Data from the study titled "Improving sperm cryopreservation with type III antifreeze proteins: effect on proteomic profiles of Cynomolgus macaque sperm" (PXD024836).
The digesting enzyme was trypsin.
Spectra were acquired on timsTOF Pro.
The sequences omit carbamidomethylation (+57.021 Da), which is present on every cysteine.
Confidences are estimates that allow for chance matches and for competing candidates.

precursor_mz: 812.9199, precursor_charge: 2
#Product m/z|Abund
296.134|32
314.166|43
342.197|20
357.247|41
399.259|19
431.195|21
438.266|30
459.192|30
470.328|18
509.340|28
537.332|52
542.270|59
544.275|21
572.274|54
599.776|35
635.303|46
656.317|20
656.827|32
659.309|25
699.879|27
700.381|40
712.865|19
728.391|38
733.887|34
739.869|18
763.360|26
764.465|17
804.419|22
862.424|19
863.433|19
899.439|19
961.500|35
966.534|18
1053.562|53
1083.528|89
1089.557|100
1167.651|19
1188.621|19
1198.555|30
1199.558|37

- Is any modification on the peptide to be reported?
  No reportable modification.

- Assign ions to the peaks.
  357.247: y3+
470.328: y4+
966.534: y8+
1053.562: y9+
733.887: y12++
296.134: b3+
459.192: b4+
572.274: b5+
659.309: b6+
739.869: b13++

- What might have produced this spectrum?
  TGHYISPFHDIPLK (0.99)

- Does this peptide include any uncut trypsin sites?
  Missed cleavages: none.

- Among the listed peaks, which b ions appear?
  b3, b4, b5, b6 and b13.